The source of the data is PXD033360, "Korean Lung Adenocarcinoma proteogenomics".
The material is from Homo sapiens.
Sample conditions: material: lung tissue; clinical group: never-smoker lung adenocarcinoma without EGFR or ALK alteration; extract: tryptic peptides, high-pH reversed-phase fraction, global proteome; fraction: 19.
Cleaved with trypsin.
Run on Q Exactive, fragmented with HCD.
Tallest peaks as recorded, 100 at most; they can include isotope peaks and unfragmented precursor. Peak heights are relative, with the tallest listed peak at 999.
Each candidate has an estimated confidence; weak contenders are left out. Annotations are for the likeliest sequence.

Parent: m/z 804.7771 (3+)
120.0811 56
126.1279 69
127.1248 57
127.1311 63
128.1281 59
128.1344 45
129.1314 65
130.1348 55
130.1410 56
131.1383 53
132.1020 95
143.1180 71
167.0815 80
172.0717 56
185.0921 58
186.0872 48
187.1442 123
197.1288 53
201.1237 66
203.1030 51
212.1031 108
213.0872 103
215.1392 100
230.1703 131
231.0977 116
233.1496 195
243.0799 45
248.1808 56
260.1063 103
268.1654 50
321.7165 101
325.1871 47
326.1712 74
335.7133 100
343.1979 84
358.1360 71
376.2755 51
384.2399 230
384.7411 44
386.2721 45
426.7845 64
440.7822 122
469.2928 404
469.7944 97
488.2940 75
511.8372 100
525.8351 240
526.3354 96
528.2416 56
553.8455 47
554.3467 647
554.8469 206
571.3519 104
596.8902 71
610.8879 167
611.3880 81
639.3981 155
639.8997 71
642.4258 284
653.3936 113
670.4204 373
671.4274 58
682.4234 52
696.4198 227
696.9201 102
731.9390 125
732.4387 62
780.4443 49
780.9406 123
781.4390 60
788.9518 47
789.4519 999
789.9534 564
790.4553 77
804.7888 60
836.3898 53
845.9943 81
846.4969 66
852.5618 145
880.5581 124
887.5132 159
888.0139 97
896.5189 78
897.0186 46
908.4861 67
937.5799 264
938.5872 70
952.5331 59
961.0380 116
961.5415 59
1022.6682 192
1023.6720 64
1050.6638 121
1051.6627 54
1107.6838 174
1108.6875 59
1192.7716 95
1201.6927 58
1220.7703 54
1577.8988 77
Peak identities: 132.1020 [y1]; 233.1496 [y2]; 386.2721 [b1]; 571.3519 [b4]; 670.4204 [b5]; 335.7133 [b5²⁺]; 384.2399 [b6²⁺]; 880.5581 [b7]; 440.7822 [b7²⁺]; 937.5799 [b8]; 469.2928 [b8²⁺]; 1050.6638 [b9]; 525.8351 [b9²⁺]; 1107.6838 [b10]; 554.3467 [b10²⁺]; 1220.7703 [b11]; 610.8879 [b11²⁺]; 639.3981 [b12²⁺]; 696.4198 [b13²⁺]; 731.9390 [b14²⁺]; 1577.8988 [b15]; 789.4519 [b15²⁺]; 845.9943 [b16²⁺]; 896.5189 [b17²⁺]; 961.0380 [b18²⁺]; 215.1392 [y2-H2O]; 343.1979 [y3-H2O]; 653.3936 [b5-NH3]; 780.4443 [b15-H2O²⁺]; 780.9406 [b15-NH3²⁺]; 887.5132 [b17-H2O²⁺]; 952.5331 [b18-NH3²⁺]; 642.4258 [a5]; 852.5618 [a7]; 1022.6682 [a9]; 1192.7716 [a11]; 172.0717 [int(GN)]; 186.0872 [int(NA)]; 197.1288 [int(VP)]; 203.1030 [int(TE-CO)]; 213.0872 [int(TE-H2O)]; 231.0977 [int(TE)]; 260.1063 [int(MQ)]; 268.1654 [int(AVP)]; 325.1871 [int(GAVP)]; 358.1360 [int(GNAD)]; 230.1703 [whole tag]; 126.1279 [reporter]; 127.1248 [reporter]; 127.1311 [reporter]; 128.1281 [reporter]; 128.1344 [reporter]; 129.1314 [reporter]; 130.1348 [reporter]; 130.1410 [reporter]; 131.1383 [reporter]; 384.7411 [b6²⁺+i]; 469.7944 [b8²⁺+i]; 526.3354 [b9²⁺+i]; 554.8469 [b10²⁺+i]; 611.3880 [b11²⁺+i]; 639.8997 [b12²⁺+i]; 671.4274 [b5+i]; 696.9201 [b13²⁺+i]; 732.4387 [b14²⁺+i]; 781.4390 [b15-NH3²⁺+i]; 789.9534 [b15²⁺+i]; 790.4553 [b15²⁺+2i]; 846.4969 [b16²⁺+i]; 888.0139 [b17-H2O²⁺+i]; 897.0186 [b17²⁺+i]; 938.5872 [b8+i]; 961.5415 [b18²⁺+i]; 1023.6720 [a9+i]; 1051.6627 [b9+i]; 1108.6875 [b10+i]
Possible sequences:
- (tmt)-RGGAVPIGIGIGNADITEMQTI (confident)
Modifications: a TMT 6/10/11-plex tag on the N-terminus
Chemical formula: C101[13C]4H179N28[15N]O33S
Calculated monoisotopic mass: 2411.3045 Da
Precursor neutral mass: 2411.309 Da
Peptide ends: one end was not made by the enzyme
Stretches of unproven order: G2-A4, M19-Q20